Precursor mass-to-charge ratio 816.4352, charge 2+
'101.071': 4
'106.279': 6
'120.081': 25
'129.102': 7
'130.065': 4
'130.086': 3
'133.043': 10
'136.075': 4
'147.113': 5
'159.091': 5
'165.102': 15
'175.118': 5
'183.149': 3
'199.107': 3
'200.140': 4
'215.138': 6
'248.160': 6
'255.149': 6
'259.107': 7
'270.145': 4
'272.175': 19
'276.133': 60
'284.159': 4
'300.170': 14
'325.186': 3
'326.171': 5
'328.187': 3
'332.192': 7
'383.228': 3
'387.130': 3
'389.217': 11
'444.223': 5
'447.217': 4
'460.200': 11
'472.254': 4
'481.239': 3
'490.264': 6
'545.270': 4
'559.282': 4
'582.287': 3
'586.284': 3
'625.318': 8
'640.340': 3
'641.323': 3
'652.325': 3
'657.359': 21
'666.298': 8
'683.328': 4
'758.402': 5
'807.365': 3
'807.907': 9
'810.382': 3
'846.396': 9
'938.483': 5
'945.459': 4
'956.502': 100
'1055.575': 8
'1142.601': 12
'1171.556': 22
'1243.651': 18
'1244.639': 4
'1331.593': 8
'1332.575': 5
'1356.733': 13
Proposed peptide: FQITSVPTTPIDGQK - confident
Modifications: none
Elemental formula: C73H118N18O24
Calculated mass: 1630.8566 Da
Mass error: -0.5 ppm
Backbone bonds with an ion: 10 of 14
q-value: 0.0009
Source protein: Phosphoglucomutase 1, chloroplastic (PGM1, A0A2R6W0K6)
Position in protein: 97-111
Organism: Marchantia polymorpha
Neutral mass: 1630.856 Da
Cleavage: one end was not made by the enzyme
Order not fixed by the main ion series: F1-Q2, P7-T8, P10-I11, G13-Q14
Annotation:
* 956.502 = y9
* 276.133 = b2
* 120.081 = imm F
* 657.359 = y6
* 1243.651 = y12
* 1356.733 = y13
* 1142.601 = y11
* 389.217 = b3
* 1055.575 = y10
* 625.318 = internal-PTTPID
* 332.192 = y3
* 259.107 = b2-NH3
* 129.102 = y1-H2O
* 490.264 = b4
* 215.138 = internal-IT
* 147.113 = y1
* 938.483 = y9-H2O
* 758.402 = y7
* 326.171 = internal-PID
* 447.217 = y4
* 284.159 = internal-SVP
* 559.282 = b5-H2O
* 101.071 = imm Q
* 472.254 = b4-H2O
* 130.086 = y1-NH3
* 199.107 = internal-PT

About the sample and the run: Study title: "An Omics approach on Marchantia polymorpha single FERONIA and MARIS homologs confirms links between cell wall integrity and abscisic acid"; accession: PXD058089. The biological source of the sample is Marchantia polymorpha. Proteins were digested with trypsin. The measurements used Q Exactive Plus as the mass spectrometer and HCD for fragmentation.